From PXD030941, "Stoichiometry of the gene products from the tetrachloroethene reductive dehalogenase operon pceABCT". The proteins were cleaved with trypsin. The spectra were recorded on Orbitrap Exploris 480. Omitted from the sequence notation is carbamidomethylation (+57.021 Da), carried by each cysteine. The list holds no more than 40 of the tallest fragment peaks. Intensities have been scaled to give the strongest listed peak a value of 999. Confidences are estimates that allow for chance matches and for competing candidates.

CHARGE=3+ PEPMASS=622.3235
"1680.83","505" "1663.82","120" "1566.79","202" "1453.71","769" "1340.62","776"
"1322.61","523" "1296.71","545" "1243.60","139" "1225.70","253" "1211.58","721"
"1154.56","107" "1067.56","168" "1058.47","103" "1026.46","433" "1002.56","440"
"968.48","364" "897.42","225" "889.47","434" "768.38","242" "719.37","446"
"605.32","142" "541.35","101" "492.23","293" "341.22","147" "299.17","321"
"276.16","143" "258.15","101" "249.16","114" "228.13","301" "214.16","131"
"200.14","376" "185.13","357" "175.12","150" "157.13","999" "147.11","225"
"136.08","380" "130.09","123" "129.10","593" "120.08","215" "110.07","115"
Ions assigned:
- y1, 147.11
- y2, 276.16
- y4, 492.23
- y5, 605.32
- y6, 768.38
- y7, 897.42
- y8, 1026.46
- y9, 1154.56
- y10, 1211.58
- y11, 1340.62
- y12, 1453.71
- y13, 1566.79
- y14, 1680.83
- b2, 185.13
- b3, 299.17
- y1-H2O, 129.10
- y1-NH3, 130.09
- y2-H2O, 258.15
- y11-H2O, 1322.61
- y14-NH3, 1663.82
- a2, 157.13
- internal IN-CO, 200.14
- internal IN, 228.13
- internal INL, 341.22
- immonium Y, 136.08
Proposed sequence: AINLIEGKEEYLSEEK
Probability: 0.99
Modifications: none | Chemical formula: C82H133N19O30 | Precursor error: +1.1 ppm | Cleavages seen: 13 of 15 | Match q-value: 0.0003 | Precursor neutral mass: 1863.949 Da